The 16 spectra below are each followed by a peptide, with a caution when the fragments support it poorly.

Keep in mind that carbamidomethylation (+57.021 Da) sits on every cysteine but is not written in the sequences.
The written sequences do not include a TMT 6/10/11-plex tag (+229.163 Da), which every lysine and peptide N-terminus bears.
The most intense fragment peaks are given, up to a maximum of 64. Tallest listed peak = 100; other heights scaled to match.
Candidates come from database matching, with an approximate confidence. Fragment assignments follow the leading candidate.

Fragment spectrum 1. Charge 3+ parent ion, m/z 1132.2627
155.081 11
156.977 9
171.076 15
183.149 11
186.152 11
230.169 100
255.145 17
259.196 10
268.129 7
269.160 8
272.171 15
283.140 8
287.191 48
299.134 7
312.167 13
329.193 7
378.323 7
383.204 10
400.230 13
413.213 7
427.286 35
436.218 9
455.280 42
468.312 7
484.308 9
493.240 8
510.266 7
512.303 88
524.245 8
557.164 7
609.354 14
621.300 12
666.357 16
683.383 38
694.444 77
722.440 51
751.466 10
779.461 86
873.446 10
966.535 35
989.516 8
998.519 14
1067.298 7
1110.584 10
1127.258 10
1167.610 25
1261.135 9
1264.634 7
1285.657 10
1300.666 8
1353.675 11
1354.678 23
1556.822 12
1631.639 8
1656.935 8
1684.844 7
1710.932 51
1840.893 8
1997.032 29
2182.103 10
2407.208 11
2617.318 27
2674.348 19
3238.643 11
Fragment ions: 272.171 is y2 | 329.193 is y3 | 400.230 is y4 | 683.383 is y7 | 966.535 is y10 | 1110.584 is y12 | 1167.610 is y13 | 1353.675 is y15 | 1710.932 is y16 | 998.519 is y19++ | 287.191 is b1 | 455.280 is b3 | 512.303 is b4 | 609.354 is b5 | 722.440 is b6 | 779.461 is b7 | 1684.844 is b17 | 255.145 is y2-NH3 | 312.167 is y3-NH3 | 383.204 is y4-NH3 | 666.357 is y7-NH3 | 989.516 is y19-H2O++ | 259.196 is a1 | 427.286 is a3 | 484.308 is a4 | 694.444 is a6 | 751.466 is a7 | 155.081 is int. GP | 171.076 is int. P[Oxidation]G | 268.129 is int. GPP[Oxidation] | 283.140 is int. GPAG | 299.134 is int. GQP[Oxidation] | 436.218 is int. PP[Oxidation]GPA | 493.240 is int. PP[Oxidation]GPAG | 524.245 is int. P[Oxidation]GPAGQ | 230.169 is whole tag
Candidate sequences:
1. GPAGPIGPP[Oxidation]GPAGQP[Oxidation]GDKGEGGSP[Oxidation]GLP[Oxidation]GIAGPR 65%

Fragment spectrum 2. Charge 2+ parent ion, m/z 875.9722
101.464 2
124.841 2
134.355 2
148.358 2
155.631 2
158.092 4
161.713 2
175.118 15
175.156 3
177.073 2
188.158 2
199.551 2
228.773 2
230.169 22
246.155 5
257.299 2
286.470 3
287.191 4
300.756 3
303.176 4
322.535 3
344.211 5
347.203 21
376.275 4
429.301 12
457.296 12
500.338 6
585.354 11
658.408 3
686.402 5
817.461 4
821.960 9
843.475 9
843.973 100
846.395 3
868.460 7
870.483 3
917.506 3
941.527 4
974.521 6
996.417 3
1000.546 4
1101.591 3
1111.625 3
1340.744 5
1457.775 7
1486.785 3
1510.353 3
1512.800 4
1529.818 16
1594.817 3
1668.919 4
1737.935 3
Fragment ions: 175.118 is y1 | 246.155 is y2 | 347.203 is y3 | 917.506 is y9 | 287.191 is b1 | 344.211 is b2 | 457.296 is b3 | 585.354 is b4 | 686.402 is b5 | 158.092 is y1-NH3 | 1000.546 is y10-CH4SO | 1101.591 is y11-CH4SO | 870.483 is b7-CH4SO | 941.527 is b8-CH4SO | 1111.625 is b10-CH4SO | 1486.785 is b13-H2O | 429.301 is a3 | 658.408 is a5 | 843.475 is prec-CH4SO++ | 230.169 is whole tag | 843.973 is prec-CH4SO++ iso1
Candidate sequences:
1. GGLQTM[Oxidation]TALGIDTAR at M+1 99%
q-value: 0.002

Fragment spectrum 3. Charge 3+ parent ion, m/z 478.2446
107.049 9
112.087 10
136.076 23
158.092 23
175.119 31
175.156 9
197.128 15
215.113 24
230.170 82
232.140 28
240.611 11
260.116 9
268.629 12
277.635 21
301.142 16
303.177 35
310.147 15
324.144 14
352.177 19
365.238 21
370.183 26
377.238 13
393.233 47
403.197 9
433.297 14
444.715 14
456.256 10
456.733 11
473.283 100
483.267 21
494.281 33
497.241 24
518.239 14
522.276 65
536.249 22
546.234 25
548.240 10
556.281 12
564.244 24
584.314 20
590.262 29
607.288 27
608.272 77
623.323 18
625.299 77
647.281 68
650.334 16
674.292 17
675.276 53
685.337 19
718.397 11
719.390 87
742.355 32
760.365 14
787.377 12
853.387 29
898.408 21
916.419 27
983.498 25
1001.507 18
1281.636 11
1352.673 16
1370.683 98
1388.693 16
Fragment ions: 175.119 is y1 | 232.140 is y2 | 303.177 is y3 | 393.233 is b1 | 522.276 is b2 | 675.276 is b3 | 916.419 is b5 | 158.092 is y1-NH3 | 215.113 is y2-NH3 | 898.408 is b5-H2O | 365.238 is a1 | 494.281 is a2 | 647.281 is a3 | 112.087 is R-NH3 immonium | 136.076 is Y immonium | 230.170 is whole tag
Candidate sequences:
1. YEELQITAGR plus an aluminium ion in place of three protons (+23.958 Da), site not determined 90%

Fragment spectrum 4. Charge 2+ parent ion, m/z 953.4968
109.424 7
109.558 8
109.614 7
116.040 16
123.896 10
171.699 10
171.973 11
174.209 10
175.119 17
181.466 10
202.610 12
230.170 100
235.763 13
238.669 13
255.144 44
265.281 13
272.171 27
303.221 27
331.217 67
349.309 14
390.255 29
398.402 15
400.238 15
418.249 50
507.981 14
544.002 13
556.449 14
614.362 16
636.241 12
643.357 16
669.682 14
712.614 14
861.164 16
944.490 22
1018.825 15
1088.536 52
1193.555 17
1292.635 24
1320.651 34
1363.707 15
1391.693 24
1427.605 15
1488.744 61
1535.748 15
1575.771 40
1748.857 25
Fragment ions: 175.119 is y1 | 272.171 is y2 | 614.362 is y6 | 1320.651 is y13 | 1488.744 is y15 | 1575.771 is y16 | 331.217 is b1 | 418.249 is b2 | 643.357 is b5 | 1193.555 is b10 | 1292.635 is b11 | 1391.693 is b12 | 1535.748 is b14 | 255.144 is y2-NH3 | 400.238 is b2-H2O | 303.221 is a1 | 390.255 is a2 | 1363.707 is a12 | 944.490 is prec-H2O++ | 230.170 is whole tag
Candidate sequences:
1. TSPAGGTW[Dioxidation]SSVVSGVPR 80%

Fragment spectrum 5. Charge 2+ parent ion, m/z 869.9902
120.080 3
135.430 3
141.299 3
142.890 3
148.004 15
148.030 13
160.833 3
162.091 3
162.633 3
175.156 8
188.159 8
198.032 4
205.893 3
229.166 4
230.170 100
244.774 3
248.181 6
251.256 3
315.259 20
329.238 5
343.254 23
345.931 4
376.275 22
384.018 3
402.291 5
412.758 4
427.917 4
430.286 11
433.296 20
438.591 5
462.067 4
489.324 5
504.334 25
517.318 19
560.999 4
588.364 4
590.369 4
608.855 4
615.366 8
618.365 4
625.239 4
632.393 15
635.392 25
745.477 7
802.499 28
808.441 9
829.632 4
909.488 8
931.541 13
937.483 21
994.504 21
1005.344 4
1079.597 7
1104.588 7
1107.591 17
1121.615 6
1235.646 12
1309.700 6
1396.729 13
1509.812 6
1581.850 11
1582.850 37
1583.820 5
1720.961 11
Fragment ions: 376.275 is y1 | 433.296 is y2 | 504.334 is y3 | 632.393 is y4 | 745.477 is y5 | 802.499 is y6 | 931.541 is y7 | 1121.615 is y8 | 1309.700 is y10 | 1396.729 is y11 | 343.254 is b1 | 430.286 is b2 | 517.318 is b3 | 618.365 is b4 | 808.441 is b5 | 937.483 is b6 | 994.504 is b7 | 1107.591 is b8 | 1235.646 is b9 | 615.366 is y4-NH3 | 1104.588 is y8-NH3 | 315.259 is a1 | 402.291 is a2 | 489.324 is a3 | 590.369 is a4 | 909.488 is a6 | 1079.597 is a8 | 230.170 is whole tag
Candidate sequences:
1. LSSTW[Trp->Kynurenin]EGIQAGK 90%
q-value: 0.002

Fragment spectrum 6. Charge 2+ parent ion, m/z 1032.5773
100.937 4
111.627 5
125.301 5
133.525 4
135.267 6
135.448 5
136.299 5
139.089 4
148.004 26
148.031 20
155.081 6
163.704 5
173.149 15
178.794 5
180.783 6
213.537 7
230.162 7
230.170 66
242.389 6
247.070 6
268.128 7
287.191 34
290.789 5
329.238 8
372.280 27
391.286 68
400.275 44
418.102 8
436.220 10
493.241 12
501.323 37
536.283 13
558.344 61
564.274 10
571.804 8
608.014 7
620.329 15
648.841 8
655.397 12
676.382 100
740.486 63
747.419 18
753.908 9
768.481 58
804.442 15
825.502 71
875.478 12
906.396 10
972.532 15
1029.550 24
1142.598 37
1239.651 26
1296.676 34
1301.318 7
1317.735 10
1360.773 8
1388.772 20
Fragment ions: 676.382 is y4 | 747.419 is y5 | 804.442 is y6 | 875.478 is y7 | 972.532 is y8 | 1029.550 is y9 | 1142.598 is y10 | 571.804 is y10++ | 1239.651 is y11 | 620.329 is y11++ | 1296.676 is y12 | 648.841 is y12++ | 753.908 is y14++ | 287.191 is b1 | 400.275 is b2 | 501.323 is b3 | 558.344 is b4 | 655.397 is b5 | 768.481 is b6 | 825.502 is b7 | 1317.735 is b13 | 1388.772 is b14 | 372.280 is a2 | 740.486 is a6 | 1360.773 is a14 | 155.081 is int. GP | 268.128 is int. GPP[Oxidation] | 436.220 is int. PP[Oxidation]GPA | 493.241 is int. PP[Oxidation]GPAG | 230.170 is whole tag
Candidate sequences:
1. GLTGPIGPP[Oxidation]GPAGANGEK 75%

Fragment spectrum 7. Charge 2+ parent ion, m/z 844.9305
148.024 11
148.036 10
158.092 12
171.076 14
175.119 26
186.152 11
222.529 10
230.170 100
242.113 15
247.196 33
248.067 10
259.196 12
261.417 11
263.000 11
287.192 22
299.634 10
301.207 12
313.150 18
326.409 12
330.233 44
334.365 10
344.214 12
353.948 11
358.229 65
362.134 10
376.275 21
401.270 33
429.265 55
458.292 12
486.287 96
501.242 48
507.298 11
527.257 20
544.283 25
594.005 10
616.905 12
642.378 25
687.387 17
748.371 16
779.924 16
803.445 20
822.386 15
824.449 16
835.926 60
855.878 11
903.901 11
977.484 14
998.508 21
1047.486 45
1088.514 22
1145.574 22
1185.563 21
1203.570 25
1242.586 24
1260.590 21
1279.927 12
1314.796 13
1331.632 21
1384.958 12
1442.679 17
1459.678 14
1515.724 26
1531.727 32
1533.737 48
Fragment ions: 175.119 is y1 | 544.283 is y6 | 748.371 is y8 | 977.484 is y11 | 1203.570 is y13 | 1260.590 is y14 | 1331.632 is y15 | 287.192 is b1 | 358.229 is b2 | 429.265 is b3 | 486.287 is b4 | 998.508 is b10 | 1145.574 is b11 | 158.092 is y1-NH3 | 527.257 is y6-NH3 | 1185.563 is y13-H2O | 1242.586 is y14-H2O | 259.196 is a1 | 330.233 is a2 | 401.270 is a3 | 458.292 is a4 | 835.926 is prec-H2O++ | 171.076 is int. GP[Oxidation] | 242.113 is int. AGP[Oxidation] | 313.150 is int. AAGP[Oxidation] | 230.170 is whole tag
Candidate sequences:
1. GAAGP[Oxidation]P[Oxidation]GATGFP[Oxidation]GAAGR 65%

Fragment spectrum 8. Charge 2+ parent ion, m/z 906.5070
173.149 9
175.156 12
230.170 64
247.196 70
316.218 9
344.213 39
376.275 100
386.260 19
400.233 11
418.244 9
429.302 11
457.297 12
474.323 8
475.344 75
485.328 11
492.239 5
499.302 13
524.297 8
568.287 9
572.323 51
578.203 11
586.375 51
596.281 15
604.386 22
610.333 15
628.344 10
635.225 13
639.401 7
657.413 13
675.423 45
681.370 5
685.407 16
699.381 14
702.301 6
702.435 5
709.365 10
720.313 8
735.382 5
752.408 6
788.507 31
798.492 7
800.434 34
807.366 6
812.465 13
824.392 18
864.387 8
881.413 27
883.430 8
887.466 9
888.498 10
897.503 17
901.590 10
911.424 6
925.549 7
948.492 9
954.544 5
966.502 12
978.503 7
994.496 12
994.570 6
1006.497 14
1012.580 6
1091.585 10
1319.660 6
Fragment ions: 376.275 is y1 | 475.344 is y2 | 604.386 is y3 | 675.423 is y4 | 788.507 is y5 | 901.590 is y6 | 344.213 is b1 | 457.297 is b2 | 572.323 is b3 | 685.407 is b4 | 824.392 is b5 | 911.424 is b6 | 586.375 is y3-H2O | 657.413 is y4-H2O | 807.366 is b5-NH3 | 1006.497 is b7-H2O | 1319.660 is b10-H2O | 316.218 is a1 | 429.302 is a2 | 883.430 is a6 | 897.503 is prec-H2O++ | 230.170 is whole tag
Candidate sequences:
1. NLDLDSIIAEVK with an aluminium ion in place of three protons (+23.958 Da); the site is not settled 90%

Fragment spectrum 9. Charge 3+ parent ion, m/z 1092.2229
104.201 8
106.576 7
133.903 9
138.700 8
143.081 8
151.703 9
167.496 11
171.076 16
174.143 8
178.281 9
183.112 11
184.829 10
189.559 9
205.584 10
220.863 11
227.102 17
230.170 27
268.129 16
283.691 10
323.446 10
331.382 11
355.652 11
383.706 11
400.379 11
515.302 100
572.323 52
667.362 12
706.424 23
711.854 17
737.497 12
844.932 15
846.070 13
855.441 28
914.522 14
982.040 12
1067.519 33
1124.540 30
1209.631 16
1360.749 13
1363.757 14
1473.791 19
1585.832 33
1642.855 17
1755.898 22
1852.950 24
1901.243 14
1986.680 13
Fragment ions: 706.424 is y6 | 914.522 is y8 | 1585.832 is y15 | 1642.855 is y16 | 1755.898 is y17 | 1852.950 is y18 | 515.302 is b3 | 572.323 is b4 | 855.441 is b7 | 1067.519 is b9 | 1124.540 is b10 | 667.362 is b5-H2O | 143.081 is int. GP[Oxidation]-CO | 171.076 is int. GP[Oxidation] | 227.102 is int. P[Oxidation]P[Oxidation] | 268.129 is int. P[Oxidation]GP | 230.170 is whole tag
Candidate sequences:
1. GLDGP[Oxidation]P[Oxidation]GPDGLQGPP[Oxidation]GP[Oxidation]P[Oxidation]GTTSVAHGFLITR 35%

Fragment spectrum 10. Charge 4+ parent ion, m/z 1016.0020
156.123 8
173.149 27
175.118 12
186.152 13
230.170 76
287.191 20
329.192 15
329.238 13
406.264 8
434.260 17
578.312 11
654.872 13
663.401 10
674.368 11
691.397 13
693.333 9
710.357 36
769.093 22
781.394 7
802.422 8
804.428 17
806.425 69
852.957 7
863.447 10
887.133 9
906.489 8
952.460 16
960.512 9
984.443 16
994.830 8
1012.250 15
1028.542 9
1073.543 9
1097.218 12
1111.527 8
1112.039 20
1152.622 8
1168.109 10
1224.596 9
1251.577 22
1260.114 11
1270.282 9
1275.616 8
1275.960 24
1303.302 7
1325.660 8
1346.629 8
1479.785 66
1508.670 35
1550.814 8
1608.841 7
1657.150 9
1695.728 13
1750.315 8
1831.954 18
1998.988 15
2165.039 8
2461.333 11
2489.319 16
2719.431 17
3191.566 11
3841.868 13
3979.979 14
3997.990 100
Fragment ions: none
Candidate sequences: unknown

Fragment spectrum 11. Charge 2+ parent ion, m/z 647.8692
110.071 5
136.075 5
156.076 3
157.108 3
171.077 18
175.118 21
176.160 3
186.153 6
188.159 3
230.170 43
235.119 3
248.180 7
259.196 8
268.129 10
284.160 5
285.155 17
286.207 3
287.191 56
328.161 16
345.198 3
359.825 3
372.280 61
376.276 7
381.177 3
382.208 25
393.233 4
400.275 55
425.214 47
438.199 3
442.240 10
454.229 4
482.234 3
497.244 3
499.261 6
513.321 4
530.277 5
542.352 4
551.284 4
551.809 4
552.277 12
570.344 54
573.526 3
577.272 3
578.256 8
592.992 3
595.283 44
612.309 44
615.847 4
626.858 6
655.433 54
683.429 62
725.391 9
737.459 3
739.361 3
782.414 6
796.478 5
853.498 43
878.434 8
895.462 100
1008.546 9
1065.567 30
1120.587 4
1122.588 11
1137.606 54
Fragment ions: 175.118 is y1 | 442.240 is y4 | 499.261 is y5 | 612.309 is y6 | 725.391 is y7 | 782.414 is y8 | 895.462 is y9 | 1008.546 is y10 | 287.191 is b1 | 400.275 is b2 | 513.321 is b3 | 570.344 is b4 | 683.429 is b5 | 796.478 is b6 | 853.498 is b7 | 157.108 is y1-H2O | 328.161 is y3-NH3 | 425.214 is y4-NH3 | 482.234 is y5-NH3 | 595.283 is y6-NH3 | 878.434 is y9-NH3 | 259.196 is a1 | 372.280 is a2 | 542.352 is a4 | 655.433 is a5 | 171.077 is int. P[Oxidation]G | 268.129 is int. P[Oxidation]GP | 284.160 is int. LP[Oxidation]G | 381.177 is int. P[Oxidation]GPP[Oxidation] | 438.199 is int. P[Oxidation]GPP[Oxidation]G | 454.229 is int. P[Oxidation]GLP[Oxidation]G | 551.284 is int. P[Oxidation]GLP[Oxidation]GP | 230.170 is whole tag
Candidate sequences:
1. GLP[Oxidation]GLP[Oxidation]GPP[Oxidation]GR 75%

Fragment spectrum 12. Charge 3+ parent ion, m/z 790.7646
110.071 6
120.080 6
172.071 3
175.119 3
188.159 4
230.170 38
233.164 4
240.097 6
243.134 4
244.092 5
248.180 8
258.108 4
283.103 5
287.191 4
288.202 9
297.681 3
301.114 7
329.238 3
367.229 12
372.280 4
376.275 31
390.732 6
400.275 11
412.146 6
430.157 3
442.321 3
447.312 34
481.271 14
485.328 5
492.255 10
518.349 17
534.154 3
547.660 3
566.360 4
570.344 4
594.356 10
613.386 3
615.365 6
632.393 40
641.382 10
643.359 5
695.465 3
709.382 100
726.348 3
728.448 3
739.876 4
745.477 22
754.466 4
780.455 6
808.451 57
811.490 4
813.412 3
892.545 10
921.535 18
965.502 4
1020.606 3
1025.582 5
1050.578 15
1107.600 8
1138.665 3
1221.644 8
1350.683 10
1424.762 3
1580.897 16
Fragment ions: 376.275 is y1 | 447.312 is y2 | 518.349 is y3 | 632.393 is y4 | 745.477 is y5 | 892.545 is y6 | 1020.606 is y7 | 367.229 is b1 | 481.271 is b2 | 594.356 is b3 | 297.681 is b3++ | 709.382 is b4 | 808.451 is b5 | 921.535 is b6 | 1050.578 is b7 | 1107.600 is b8 | 1221.644 is b9 | 1350.683 is b10 | 739.876 is b11++ | 813.412 is b12++ | 615.365 is y4-NH3 | 728.448 is y5-NH3 | 566.360 is a3 | 780.455 is a5 | 172.071 is int. GN | 240.097 is int. EQ-H2O | 243.134 is int. LE | 244.092 is int. NE | 258.108 is int. EQ | 283.103 is int. EGN-H2O | 301.114 is int. EGN | 430.157 is int. EGNE | 110.071 is H immonium | 120.080 is F immonium | 230.170 is whole tag
Candidate sequences:
1. HNIDVLEGNEQFINAAK 99%
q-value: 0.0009; Termini: one end was not made by the enzyme

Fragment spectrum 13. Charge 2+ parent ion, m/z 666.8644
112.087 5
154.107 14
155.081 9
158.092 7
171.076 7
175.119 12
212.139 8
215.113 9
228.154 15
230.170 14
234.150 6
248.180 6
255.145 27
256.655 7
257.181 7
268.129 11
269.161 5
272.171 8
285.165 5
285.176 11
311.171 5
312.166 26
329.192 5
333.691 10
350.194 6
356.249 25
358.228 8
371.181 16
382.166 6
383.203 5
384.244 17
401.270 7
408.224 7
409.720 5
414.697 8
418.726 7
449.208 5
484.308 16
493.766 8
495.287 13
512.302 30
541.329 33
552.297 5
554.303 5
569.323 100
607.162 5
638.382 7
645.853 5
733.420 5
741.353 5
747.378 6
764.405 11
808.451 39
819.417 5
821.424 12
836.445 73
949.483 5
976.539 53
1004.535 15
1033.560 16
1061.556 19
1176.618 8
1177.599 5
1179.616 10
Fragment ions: 175.119 is y1 | 272.171 is y2 | 329.192 is y3 | 554.303 is y6 | 949.483 is y10 | 384.244 is b2 | 836.445 is b7 | 1004.535 is b9 | 1061.556 is b10 | 158.092 is y1-NH3 | 255.145 is y2-NH3 | 312.166 is y3-NH3 | 819.417 is b7-NH3 | 356.249 is a2 | 808.451 is a7 | 976.539 is a9 | 1033.560 is a10 | 268.129 is int. PGP[Oxidation] | 112.087 is R-NH3 immonium | 230.170 is whole tag
Candidate sequences:
1. GPPGP[Oxidation]QGAPGPR 30%
2. GPP[Oxidation]GPQGAPGPR 20%
Too few site-determining ions to place the modification firmly.

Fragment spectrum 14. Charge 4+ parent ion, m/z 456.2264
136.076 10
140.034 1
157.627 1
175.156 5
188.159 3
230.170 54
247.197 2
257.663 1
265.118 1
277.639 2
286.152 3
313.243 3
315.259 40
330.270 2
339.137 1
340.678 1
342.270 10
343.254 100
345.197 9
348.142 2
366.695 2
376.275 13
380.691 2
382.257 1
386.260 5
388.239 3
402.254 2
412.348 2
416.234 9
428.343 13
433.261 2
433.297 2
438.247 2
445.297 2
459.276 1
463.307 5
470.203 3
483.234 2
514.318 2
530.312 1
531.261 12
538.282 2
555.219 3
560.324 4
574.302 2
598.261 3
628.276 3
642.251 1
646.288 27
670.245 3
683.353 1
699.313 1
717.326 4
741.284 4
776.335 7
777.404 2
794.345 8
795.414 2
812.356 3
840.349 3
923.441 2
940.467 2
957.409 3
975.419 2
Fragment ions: 376.275 is y1 | 463.307 is y2 | 345.197 is b1 | 416.234 is b2 | 531.261 is b3 | 670.245 is b4 | 741.284 is b5 | 840.349 is b6 | 445.297 is y2-H2O | 560.324 is y3-NH3 | 388.239 is a2 | 642.251 is a4 | 812.356 is a6 | 136.076 is Y immonium | 230.170 is whole tag
Candidate sequences:
1. DADDAVYELNSK with an aluminium ion in place of three protons (+23.958 Da); the site is not settled 90%

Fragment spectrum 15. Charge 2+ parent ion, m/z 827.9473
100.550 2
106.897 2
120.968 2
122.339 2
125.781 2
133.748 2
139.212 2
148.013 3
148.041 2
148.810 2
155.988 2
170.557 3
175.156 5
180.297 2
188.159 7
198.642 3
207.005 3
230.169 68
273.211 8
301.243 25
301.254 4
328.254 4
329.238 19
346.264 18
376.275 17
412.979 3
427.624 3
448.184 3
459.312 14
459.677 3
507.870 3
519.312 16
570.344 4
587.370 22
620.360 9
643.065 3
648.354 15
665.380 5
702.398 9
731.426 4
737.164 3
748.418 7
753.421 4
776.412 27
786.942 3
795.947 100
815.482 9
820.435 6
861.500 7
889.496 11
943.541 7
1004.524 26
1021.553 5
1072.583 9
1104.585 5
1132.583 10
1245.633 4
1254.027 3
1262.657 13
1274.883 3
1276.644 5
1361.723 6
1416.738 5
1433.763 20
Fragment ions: 376.275 is y1 | 329.238 is b1 | 519.312 is b2 | 648.354 is b3 | 776.412 is b4 | 889.496 is b5 | 1004.524 is b6 | 1132.583 is b7 | 459.312 is y2-CH4SO | 587.370 is y3-CH4SO | 702.398 is y4-CH4SO | 815.482 is y5-CH4SO | 943.541 is y6-CH4SO | 1072.583 is y7-CH4SO | 1262.657 is y8-CH4SO | 301.243 is a1 | 620.360 is a3 | 748.418 is a4 | 861.500 is a5 | 1104.585 is a7 | 795.947 is prec-CH4SO++ | 448.184 is int. W[Trp->Kynurenin]EQ | 230.169 is whole tag
Candidate sequences:
1. VW[Trp->Kynurenin]EQIDQM[Oxidation]K 90%
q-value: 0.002

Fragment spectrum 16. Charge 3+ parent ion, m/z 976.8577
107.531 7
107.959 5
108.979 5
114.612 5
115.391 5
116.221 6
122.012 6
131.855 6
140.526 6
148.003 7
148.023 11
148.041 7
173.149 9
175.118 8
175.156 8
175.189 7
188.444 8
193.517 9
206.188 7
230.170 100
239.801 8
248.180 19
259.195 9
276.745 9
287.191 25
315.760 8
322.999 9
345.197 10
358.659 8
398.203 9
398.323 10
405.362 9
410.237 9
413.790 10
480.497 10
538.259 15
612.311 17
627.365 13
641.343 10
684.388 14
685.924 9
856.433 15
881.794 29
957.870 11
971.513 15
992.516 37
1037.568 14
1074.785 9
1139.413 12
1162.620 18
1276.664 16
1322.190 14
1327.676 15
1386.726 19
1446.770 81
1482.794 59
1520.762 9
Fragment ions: 175.118 is y1 | 612.311 is y6 | 992.516 is y10 | 1162.620 is y12 | 1276.664 is y13 | 1446.770 is y15 | 287.191 is b1 | 641.343 is b5 | 856.433 is b8 | 684.388 is b11++ | 1482.794 is b12 | 538.259 is y5-NH3 | 259.195 is a1 | 398.203 is int. NGLP[Oxidation] | 627.365 is int. PGKD | 230.170 is whole tag
Candidate sequences:
1. GPP[Oxidation]GSAGSPGKDGLNGLP[Oxidation]GPIGP[Oxidation]P[Oxidation]GPR 15%
2. GPP[Oxidation]GSAGSPGKDGLNGLP[Oxidation]GPIGPP[Oxidation]GP[Oxidation]R 15%
Too few site-determining ions to place the modification firmly.

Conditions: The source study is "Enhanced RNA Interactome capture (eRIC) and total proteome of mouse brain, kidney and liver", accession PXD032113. The sample was obtained from Mus musculus. Ex vivo enhanced RNA interactome capture (eRIC) was used to define the RNA-bound proteomes of mouse brain, kidney and liver, comparing UV-crosslinked organ cryosections with non-crosslinked controls and with the total proteome input. The protease here was trypsin. Measured on Orbitrap Fusion Lumos.